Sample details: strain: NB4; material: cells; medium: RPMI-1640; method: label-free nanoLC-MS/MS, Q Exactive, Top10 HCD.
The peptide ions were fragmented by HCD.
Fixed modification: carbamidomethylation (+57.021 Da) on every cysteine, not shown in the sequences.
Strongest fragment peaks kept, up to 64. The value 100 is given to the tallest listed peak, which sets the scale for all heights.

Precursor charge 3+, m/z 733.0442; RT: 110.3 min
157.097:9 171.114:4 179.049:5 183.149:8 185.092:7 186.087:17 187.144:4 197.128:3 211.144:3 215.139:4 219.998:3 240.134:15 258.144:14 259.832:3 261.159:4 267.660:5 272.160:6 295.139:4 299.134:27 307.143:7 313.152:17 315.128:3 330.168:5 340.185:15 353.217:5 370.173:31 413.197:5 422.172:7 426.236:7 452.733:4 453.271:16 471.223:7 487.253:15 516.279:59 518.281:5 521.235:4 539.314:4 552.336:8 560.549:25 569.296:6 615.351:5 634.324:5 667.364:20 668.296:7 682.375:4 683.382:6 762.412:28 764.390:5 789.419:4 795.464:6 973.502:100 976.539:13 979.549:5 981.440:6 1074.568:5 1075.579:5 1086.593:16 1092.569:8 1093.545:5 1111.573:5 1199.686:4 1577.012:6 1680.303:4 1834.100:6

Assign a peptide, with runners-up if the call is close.
[Acetyl]-AANATTNPSQLLPLELVDKC
Probability correct: 99%

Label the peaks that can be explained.
973.50 y8; 370.17 b4; 299.13 b3; 667.36 internal PLELVD; 313.15 internal TNP; 1086.59 y9; 453.27 internal LPLE; 487.25 y8²⁺; 340.19 internal PLE; 157.10 a2; 552.34 internal PLELV; 668.30 b7-H2O; 422.17 y3; 426.24 internal PSQL; 471.22 b5; 185.09 b2; 307.14 y2; 981.44 b10-NH3; 634.32 y5; 179.05 y1; 1093.55 b11-H2O; 1199.69 y10; 521.24 y4; 295.14 internal TNP-H2O